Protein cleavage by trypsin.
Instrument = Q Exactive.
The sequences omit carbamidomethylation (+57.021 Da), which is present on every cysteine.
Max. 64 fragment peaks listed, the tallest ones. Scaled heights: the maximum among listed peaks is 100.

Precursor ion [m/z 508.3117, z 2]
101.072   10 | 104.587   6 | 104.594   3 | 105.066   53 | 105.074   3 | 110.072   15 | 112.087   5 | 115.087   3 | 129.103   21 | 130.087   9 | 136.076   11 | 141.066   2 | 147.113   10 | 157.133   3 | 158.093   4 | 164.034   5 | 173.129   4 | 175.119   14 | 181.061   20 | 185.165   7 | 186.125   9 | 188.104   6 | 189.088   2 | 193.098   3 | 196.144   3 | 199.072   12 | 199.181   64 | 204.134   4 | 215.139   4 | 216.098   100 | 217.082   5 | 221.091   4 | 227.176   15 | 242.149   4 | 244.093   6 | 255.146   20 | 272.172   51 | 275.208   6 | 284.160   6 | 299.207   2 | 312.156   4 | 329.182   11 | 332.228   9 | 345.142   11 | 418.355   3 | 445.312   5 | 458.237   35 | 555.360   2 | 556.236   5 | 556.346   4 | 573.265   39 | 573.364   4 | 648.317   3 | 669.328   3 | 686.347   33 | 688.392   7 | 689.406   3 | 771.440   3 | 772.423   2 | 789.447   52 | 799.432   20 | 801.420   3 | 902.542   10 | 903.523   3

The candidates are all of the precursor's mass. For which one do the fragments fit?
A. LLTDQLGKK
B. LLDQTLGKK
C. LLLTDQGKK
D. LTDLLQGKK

A - LLTDQLGKK. The number of matched b and y ions is 9 for A, 7 for B, 6 for C and 6 for D.

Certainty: 0.99
Labelled peaks: [(101.072, "immonium Q"), (129.103, "y1-18"), (130.087, "y1-17"), (147.113, "y1"), (199.181, "a2"), (227.176, "b2"), (275.208, "y2"), (299.207, "int. LGK"), (332.228, "y3"), (345.142, "int. TDQ"), (445.312, "y4"), (556.346, "y5-17"), (573.364, "y5"), (688.392, "y6"), (771.440, "y7-18"), (772.423, "y7-17"), (789.447, "y7"), (902.542, "y8")]